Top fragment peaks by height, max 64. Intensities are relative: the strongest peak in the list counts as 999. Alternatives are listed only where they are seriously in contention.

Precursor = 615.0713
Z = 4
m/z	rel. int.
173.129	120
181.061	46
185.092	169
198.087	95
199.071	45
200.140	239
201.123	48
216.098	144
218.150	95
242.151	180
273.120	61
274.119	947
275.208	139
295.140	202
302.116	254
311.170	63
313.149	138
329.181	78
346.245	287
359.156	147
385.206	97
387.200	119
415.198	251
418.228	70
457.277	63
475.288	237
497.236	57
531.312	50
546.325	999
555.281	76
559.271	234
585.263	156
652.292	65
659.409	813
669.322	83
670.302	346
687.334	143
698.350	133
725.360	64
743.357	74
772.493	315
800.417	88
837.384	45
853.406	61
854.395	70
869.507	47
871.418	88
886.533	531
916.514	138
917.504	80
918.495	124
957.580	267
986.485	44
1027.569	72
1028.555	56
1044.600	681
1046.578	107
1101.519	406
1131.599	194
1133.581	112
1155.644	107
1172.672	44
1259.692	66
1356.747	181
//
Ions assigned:
  173.129 internal SL-CO
  185.092 internal PS
  198.087 internal QS-H2O
  200.140 internal AK
  201.123 internal SL
  216.098 internal QS
  242.151 internal IQ
  273.120 internal SAN
  274.119 a3
  275.208 y2
  295.140 internal PSQ-H2O
  302.116 b3
  311.170 internal IQS-H2O
  313.149 internal PSQ
  329.181 internal IQS
  346.245 y3
  359.156 internal KDD
  385.206 internal LAEA
  387.200 a4
  415.198 b4
  457.277 y4-H2O
  475.288 y4
  546.325 y5
  585.263 internal PSQSAN
  659.409 y6
  725.360 b7-H2O
  772.493 y7
  869.507 y8-NH3
  886.533 y8
  957.580 y9
  986.485 b9
  1027.569 y10-NH3
  1044.600 y10
  1101.519 b10
  1155.644 y11-NH3
  1172.672 y11
  1259.692 y12
  1356.747 y13
Possible identities:
#1 N[Ammonia-loss]GFIQSLKDDPSQSANLLAEAKK, probability 0.65
#2 something else, probability 0.35
Precursor neutral mass: 2456.256 Da

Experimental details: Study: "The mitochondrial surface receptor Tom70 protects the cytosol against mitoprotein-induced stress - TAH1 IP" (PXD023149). The sample originates from Saccharomyces cerevisiae. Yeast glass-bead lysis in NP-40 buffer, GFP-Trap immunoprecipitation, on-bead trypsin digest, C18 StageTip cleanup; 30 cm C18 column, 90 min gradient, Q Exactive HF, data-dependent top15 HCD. Sample conditions: material: cell lysate; extract: GFP-Trap immunoprecipitate. Proteolysis: trypsin. For these measurements the instrument was Q Exactive HF. These are deconvoluted peaks, so an ion of higher charge, the precursor included, can appear at its 1+ m/z.